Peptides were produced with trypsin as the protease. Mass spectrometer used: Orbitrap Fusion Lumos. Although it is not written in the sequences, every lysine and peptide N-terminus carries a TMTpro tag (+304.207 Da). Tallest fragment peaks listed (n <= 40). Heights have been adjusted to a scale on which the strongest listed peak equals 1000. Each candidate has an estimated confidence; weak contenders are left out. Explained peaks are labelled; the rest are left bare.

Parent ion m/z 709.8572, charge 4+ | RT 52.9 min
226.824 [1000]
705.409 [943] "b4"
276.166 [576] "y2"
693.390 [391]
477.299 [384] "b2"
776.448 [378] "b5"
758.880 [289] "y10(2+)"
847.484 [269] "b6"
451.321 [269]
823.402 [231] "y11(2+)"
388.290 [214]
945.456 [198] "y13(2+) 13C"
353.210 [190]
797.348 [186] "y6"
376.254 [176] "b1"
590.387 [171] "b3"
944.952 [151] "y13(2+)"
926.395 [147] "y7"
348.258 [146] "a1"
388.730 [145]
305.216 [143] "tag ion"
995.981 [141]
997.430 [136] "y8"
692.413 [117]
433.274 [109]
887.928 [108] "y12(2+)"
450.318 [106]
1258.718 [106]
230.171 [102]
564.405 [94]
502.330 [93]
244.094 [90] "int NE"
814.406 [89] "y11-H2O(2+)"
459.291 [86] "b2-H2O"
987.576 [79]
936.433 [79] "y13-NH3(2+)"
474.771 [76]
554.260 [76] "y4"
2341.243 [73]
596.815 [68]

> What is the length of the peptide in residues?
Residue count: 20.

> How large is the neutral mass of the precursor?
Using (m/z − 1.00728) × 4, the mass is 2835.400 Da.

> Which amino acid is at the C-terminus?
Arginine, symbol R.

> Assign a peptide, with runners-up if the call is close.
{"ATIDAATNEESKAENEYDTR": "99%"}